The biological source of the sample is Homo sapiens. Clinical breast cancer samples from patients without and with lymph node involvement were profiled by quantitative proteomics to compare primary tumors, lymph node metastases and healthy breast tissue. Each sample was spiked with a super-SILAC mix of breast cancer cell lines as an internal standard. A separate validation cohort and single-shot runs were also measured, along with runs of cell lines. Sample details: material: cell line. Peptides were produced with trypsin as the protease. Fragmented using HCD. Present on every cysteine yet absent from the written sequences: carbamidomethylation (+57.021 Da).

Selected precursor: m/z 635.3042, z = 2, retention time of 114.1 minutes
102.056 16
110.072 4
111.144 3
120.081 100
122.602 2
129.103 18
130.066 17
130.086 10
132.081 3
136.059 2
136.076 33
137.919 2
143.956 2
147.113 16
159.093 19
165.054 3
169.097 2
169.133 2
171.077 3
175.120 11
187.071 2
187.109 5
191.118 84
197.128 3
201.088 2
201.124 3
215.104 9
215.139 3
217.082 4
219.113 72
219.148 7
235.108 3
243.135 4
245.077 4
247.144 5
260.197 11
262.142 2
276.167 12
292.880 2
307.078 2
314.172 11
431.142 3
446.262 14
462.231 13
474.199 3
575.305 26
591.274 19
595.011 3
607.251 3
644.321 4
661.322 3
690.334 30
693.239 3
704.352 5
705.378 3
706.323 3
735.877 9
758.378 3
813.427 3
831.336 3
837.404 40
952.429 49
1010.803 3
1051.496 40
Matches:
- AFVDFN[Deamidated]EGEIK (99%)
Formula: C58H84N12O20
Monoisotopic mass: 1268.5925 Da
Precursor mass error: +1.1 ppm
Matched intensity: 74%
Neutral mass: 1268.594 Da
Fragment ions:
102.056 16 immonium E
110.072 4 ?
111.144 3 ?
120.081 100 immonium F
122.602 2 ?
129.103 18 y1-H2O
130.066 17 ?
130.086 10 y1-NH3
132.081 3 ?
136.059 2 ?
136.076 33 ?
137.919 2 ?
143.956 2 ?
147.113 16 y1
159.093 19 ?
165.054 3 ?
169.097 2 ?
169.133 2 ?
171.077 3 ?
175.120 11 ?
187.071 2 internal EG
187.109 5 internal VD-CO
191.118 84 a2
197.128 3 ?
201.088 2 ?
201.124 3 ?
215.104 9 internal VD
215.139 3 internal EI-CO
217.082 4 internal N[Deamidated]E-CO
219.113 72 b2
219.148 7 internal FV-CO
235.108 3 ?
243.135 4 internal EI
245.077 4 internal N[Deamidated]E
247.144 5 internal FV
260.197 11 y2
262.142 2 ?
276.167 12 ?
292.880 2 ?
307.078 2 ?
314.172 11 ?
431.142 3 internal N[Deamidated]EGE
446.262 14 y4
462.231 13 ?
474.199 3 ?
575.305 26 y5
591.274 19 y10-NH3(2+)
595.011 3 ?
607.251 3 ?
644.321 4 ?
661.322 3 ?
690.334 30 y6
693.239 3 ?
704.352 5 ?
705.378 3 ?
706.323 3 ?
735.877 9 ?
758.378 3 ?
813.427 3 ?
831.336 3 ?
837.404 40 y7
952.429 49 y8
1010.803 3 ?
1051.496 40 y9